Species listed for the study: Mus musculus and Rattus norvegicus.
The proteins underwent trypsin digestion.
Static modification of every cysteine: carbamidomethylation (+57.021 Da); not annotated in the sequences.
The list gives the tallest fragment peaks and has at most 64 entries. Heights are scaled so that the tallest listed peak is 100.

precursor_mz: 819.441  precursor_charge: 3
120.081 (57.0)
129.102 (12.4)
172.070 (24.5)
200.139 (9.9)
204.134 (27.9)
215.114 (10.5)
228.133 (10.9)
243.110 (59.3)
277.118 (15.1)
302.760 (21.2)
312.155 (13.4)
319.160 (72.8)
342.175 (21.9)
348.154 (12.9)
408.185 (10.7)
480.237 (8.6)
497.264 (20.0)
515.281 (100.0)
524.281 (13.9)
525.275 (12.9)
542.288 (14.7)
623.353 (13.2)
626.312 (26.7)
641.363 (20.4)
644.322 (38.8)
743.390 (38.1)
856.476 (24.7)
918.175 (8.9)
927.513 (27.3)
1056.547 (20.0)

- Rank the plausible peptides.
  #1 NGAVSLVINLGSGAFEALVEPVN[+0.9840]GK, very strong, 98%

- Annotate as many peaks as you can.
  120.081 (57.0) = imm. F
129.102 (12.4) = y(1)-H2O
172.070 (24.5) = b(2)
200.139 (9.9) = internal IN-CO
204.134 (27.9) = y(2)
215.114 (10.5) = a(3)
228.133 (10.9) = internal IN
243.110 (59.3) = b(3)
277.118 (15.1) = internal FE
302.760 (21.2) = n/a
312.155 (13.4) = internal PVN[+0.9840]
319.160 (72.8) = y(3)
342.175 (21.9) = b(4)
348.154 (12.9) = internal AFE
408.185 (10.7) = n/a
480.237 (8.6) = n/a
497.264 (20.0) = n/a
515.281 (100.0) = y(5)
524.281 (13.9) = b(6)-H2O
525.275 (12.9) = n/a
542.288 (14.7) = b(6)
623.353 (13.2) = b(7)-H2O
626.312 (26.7) = y(6)-H2O
641.363 (20.4) = b(7)
644.322 (38.8) = y(6)
743.390 (38.1) = y(7)
856.476 (24.7) = y(8)
918.175 (8.9) = n/a
927.513 (27.3) = y(9)
1056.547 (20.0) = y(10)

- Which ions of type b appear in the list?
  b2, b3, b4, b6 and b7.

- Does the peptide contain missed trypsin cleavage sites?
  Zero.